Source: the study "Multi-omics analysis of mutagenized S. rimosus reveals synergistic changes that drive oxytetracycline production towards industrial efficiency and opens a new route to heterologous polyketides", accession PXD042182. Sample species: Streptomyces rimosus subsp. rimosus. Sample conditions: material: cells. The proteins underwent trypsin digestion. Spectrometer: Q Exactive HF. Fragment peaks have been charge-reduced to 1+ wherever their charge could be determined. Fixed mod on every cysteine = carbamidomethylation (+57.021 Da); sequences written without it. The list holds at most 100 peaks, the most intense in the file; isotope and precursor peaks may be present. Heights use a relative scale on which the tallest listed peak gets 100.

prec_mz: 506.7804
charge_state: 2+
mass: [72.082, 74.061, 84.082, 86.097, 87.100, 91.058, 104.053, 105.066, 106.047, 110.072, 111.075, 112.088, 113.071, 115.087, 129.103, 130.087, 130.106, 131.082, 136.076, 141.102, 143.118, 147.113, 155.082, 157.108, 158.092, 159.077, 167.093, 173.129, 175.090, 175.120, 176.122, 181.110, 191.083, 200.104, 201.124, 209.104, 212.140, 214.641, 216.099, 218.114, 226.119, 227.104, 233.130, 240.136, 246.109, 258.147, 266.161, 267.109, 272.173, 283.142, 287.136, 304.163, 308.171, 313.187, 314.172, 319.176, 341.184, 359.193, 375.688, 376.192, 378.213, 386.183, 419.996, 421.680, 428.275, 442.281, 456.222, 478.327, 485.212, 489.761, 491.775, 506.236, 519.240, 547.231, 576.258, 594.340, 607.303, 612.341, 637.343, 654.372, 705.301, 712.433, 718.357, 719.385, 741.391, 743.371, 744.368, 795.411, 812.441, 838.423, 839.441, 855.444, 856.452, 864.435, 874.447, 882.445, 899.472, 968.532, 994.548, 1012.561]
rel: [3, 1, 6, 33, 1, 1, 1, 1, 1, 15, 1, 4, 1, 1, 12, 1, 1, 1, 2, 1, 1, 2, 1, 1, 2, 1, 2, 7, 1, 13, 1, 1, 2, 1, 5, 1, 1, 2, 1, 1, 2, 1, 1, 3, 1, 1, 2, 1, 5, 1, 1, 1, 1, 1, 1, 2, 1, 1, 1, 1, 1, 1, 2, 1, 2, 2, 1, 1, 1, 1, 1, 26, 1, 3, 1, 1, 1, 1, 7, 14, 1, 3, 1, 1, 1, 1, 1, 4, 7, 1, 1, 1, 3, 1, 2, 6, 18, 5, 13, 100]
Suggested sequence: ISGTPERPR (prob. 99%)
Calculated monoisotopic mass: 1011.5461 Da
Precursor error: +0.1 ppm
Matched intensity: 61%
Source protein: Large ribosomal subunit protein uL18 (rplR, A0ABY3Z502)
Neutral mass: 1011.546 Da
Order not fixed by the main ion series: P5-E6
Peak identities: 74.061 is imm(T), 86.097 is imm(L/I), 87.100 is imm(L/I) 13C, 112.088 is imm(R-NH3), 157.108 is y1-H2O, 158.092 is y1-NH3, 173.129 is a2, 175.120 is y1, 176.122 is y1 13C, 201.124 is b2, 240.136 is b3-H2O, 246.109 is int(SGT), 258.147 is b3, 272.173 is y2, 319.176 is y5-NH3^2, 341.184 is b4-H2O, 359.193 is b4, 378.213 is y6^2, 428.275 is y3, 637.343 is y5-NH3, 654.372 is y5, 741.391 is b7, 795.411 is y7-NH3, 812.441 is y7, 882.445 is y8-NH3, 899.472 is y8, 1012.561 is precursor